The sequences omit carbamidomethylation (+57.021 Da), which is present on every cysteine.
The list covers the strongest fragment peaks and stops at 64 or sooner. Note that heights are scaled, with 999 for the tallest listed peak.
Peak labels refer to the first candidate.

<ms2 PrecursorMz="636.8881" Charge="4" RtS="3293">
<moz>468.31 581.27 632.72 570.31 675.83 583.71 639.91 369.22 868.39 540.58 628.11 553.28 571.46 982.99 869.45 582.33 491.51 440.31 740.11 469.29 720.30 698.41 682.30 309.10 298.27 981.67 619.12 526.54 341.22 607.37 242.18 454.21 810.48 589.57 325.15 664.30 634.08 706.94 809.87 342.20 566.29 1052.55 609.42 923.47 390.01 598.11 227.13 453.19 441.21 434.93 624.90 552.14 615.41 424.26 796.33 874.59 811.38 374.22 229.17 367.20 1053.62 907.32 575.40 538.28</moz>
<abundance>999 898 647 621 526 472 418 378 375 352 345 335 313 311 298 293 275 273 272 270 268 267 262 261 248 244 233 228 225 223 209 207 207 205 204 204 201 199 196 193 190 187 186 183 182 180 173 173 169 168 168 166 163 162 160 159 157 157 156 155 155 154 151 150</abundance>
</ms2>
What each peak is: 242.18 a2; 341.22 a3; 369.22 b3; 374.22 y4; 434.93 y9^2; 440.31 a4; 468.31 b4; 469.29 b4 isotope; 491.51 y10^2; 553.28 y6-17 or a5; 570.31 y6; 571.46 y6 isotope; 581.27 b5; 582.33 b5 isotope; 583.71 y12^2; 624.90 b12-18^2; 632.72 precursor-18^4; 634.08 b12^2; 639.91 y13^2; 675.83 y14^2; 698.41 y7; 740.11 y15^2; 868.39 y9; 981.67 y10; 982.99 y20^2; 1052.55 y11; 1053.62 y11 isotope
Best hit: RIVVLTN[Ammonia-loss]EGTEALLALGIKPVGAVK (45%); or something else (55%)
Precursor neutral mass: 2543.523 Da

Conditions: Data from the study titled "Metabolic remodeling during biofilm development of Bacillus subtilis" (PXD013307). The sample originates from Bacillus subtilis subsp. subtilis NCIB 3610 = ATCC 6051 = DSM 10. The sample: strain: NCIB 3610; material: pellicle biofilm cells; time: 28 h. enzyme=trypsin. Dissociation method: HCD. Expect fragment mass errors of up to 0.5 m/z.